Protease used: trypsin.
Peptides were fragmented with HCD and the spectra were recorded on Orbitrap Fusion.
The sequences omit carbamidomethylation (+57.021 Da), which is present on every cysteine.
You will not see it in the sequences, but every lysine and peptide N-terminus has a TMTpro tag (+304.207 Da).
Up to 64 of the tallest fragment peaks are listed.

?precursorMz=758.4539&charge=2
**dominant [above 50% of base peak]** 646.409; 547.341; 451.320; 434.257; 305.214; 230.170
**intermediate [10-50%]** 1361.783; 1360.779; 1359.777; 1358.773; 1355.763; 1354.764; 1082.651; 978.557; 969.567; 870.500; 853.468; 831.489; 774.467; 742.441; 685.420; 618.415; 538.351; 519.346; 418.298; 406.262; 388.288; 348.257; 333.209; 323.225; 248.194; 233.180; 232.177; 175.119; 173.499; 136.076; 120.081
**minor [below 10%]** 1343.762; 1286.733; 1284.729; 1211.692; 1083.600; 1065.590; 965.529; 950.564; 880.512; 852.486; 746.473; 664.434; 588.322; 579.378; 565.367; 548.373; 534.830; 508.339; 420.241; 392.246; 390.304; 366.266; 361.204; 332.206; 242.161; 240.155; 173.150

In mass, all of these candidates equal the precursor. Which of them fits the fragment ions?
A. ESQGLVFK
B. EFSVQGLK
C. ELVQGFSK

Answer: C

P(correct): 99%
Peak labels:
120.081: imm(F)
305.214: tag ion
406.262: a1
434.257: b1
451.320: y1
519.346: a2
538.351: y2
547.341: b2
618.415: a3
646.409: b3
685.420: y3
742.441: y4
746.473: a4
774.467: b4
831.489: b5
852.486: y5-H2O
853.468: y5-NH3
870.500: y5
950.564: a6
969.567: y6
978.557: b6
1065.590: b7
1082.651: y7